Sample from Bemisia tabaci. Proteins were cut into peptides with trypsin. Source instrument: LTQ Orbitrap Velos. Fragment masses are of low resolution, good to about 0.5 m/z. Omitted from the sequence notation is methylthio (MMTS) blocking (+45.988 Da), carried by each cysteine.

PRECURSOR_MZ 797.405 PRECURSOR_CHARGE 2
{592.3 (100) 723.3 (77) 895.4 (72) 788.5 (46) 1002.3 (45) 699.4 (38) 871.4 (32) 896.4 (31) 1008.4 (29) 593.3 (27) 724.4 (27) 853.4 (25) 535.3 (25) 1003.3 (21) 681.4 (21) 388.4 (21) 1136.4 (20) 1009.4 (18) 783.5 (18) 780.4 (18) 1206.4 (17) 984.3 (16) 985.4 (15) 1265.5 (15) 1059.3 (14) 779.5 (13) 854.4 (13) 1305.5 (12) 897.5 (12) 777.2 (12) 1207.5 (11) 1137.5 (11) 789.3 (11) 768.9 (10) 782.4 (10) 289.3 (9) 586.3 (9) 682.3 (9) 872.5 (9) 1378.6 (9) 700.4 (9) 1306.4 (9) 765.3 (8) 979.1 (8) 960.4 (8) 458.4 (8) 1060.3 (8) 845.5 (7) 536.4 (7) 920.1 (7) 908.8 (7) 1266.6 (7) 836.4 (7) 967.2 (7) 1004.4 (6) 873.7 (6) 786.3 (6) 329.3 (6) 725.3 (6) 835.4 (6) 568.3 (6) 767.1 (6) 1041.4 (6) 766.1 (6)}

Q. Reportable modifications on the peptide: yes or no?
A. Negative.

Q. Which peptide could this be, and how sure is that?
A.
#1 SQLEQLTAMGFVNR	99%

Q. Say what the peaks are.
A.
592.3: y5
723.3: y6
895.4: y8
788.5: prec-H2O 2+
1002.3: b9
699.4: b6
871.4: b8
896.4: y8 isotope
1008.4: y9
593.3: y5 isotope
724.4: y6 isotope
853.4: b8-H2O
535.3: y4
1003.3: b9 isotope
681.4: b6-H2O
1136.4: y10
1009.4: y9 isotope
1206.4: b11
984.3: b9-H2O
1265.5: y11
1059.3: b10
1305.5: b12
777.2: y7-NH3
1207.5: b11 isotope
1137.5: y10 isotope
782.4: b7-H2O
586.3: b5
872.5: b8 isotope
1378.6: y12
700.4: b6 isotope
1306.4: b12 isotope
458.4: b4
1060.3: b10 isotope
536.4: y4 isotope
1266.6: y11 isotope
329.3: b3
568.3: b5-H2O
1041.4: b10-H2O

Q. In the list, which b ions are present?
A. b3, b4, b5, b6, b8, b9, b10, b11 and b12.